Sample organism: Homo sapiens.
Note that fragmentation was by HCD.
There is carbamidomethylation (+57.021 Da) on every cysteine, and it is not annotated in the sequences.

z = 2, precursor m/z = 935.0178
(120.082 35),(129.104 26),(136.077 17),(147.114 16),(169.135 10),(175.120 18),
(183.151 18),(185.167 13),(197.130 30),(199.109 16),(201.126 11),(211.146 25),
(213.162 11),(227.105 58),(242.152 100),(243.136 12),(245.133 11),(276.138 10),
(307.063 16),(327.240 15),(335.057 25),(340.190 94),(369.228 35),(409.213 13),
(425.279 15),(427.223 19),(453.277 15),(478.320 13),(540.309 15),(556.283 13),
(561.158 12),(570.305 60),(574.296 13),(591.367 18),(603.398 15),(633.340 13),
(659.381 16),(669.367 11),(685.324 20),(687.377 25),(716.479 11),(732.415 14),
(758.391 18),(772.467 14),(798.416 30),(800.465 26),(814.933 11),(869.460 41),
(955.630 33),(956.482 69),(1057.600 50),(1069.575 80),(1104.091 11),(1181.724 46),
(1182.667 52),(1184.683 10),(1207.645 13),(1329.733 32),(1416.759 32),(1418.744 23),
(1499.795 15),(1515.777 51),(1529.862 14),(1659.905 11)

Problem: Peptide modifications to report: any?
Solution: No modifications to list.

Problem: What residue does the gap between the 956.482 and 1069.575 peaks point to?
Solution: The gap is 113.093, which matches leucine or isoleucine (L/I), residue mass 113.084.

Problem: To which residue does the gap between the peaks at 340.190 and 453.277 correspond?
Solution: gap=113.087; residue=leucine or isoleucine (L/I); residue mass=113.084

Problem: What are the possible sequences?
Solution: LPELSFILSALDGGSPPR [0.99]

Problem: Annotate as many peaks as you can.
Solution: b3+ (340.190), y11+ (1069.575), y10+ (956.482), y6+ (570.305), int(PE) (227.105), y12+ (1182.667), y9+ (869.460), F immonium (120.082), y3+ (369.228), y14+ (1416.759), y13+ (1329.733), y8+ (798.416), b7+ (800.465), b6+ (687.377), b2+ (211.146), y7+ (685.324), int(PELS) (427.223), y1+ (175.120), a2+ (183.151), a6+ (659.381), int(PE-CO) (199.109), b4+ (453.277), a4+ (425.279), b5+ (540.309), a7+ (772.467), y15+ (1529.862), int(PELSF) (574.296), int(EL) (243.136), b6-H2O+ (669.367), int(LS) (201.126)

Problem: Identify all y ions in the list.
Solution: y1, y3, y6, y7, y8, y9, y10, y11, y12, y13, y14 and y15.

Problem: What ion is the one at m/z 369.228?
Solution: The ion y3+ accounts for m/z 369.228: the last 3 residues (PPR), charge 1+.

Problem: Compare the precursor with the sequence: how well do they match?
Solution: Since the calculated m/z is 935.0095, the error works out to +8.9 ppm.

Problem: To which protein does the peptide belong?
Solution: Protocadherin beta-11 (PCDHB11, Q9Y5F2), residues 205 to 222.